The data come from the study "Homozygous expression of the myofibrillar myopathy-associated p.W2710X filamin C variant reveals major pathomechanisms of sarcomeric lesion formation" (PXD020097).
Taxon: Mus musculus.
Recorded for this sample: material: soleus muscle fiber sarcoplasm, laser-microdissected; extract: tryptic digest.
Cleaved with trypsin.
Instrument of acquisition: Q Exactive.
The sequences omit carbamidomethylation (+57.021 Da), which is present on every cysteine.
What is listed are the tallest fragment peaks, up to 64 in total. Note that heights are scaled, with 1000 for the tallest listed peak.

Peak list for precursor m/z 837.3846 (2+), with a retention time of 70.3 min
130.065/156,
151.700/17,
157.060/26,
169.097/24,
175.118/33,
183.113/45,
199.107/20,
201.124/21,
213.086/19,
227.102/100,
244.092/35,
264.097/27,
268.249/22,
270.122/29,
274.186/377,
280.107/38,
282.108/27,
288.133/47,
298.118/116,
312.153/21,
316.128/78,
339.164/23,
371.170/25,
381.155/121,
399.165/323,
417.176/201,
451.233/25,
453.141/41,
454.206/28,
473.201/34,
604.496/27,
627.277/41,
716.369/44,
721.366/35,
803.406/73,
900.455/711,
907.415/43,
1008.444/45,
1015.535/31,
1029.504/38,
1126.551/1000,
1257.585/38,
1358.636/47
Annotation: y1 175.118; y2 274.186; y7 803.406; y8 900.455; y9 1029.504; y10 1126.551; y11 1257.585; y12 1358.636; b2 316.128; b3 417.176; b2-18 298.118; b3-18 399.165; a2 288.133; int(PE-28) 199.107; int(PE) 227.102; int(PPYD) 473.201; int(PGPPYD) 627.277
Shortlist:
- EWTMPEPGPPYDVR (99%)
PTMs: none
Elemental formula: C76H108N18O23S
Calculated monoisotopic mass: 1672.7555 Da
Share of listed intensity explained: 77%
Cleavages seen: 8 of 13
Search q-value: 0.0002
Taxon: Mus musculus
Neutral mass: 1672.755 Da
Order taken from the database: E1-W2, G8-D12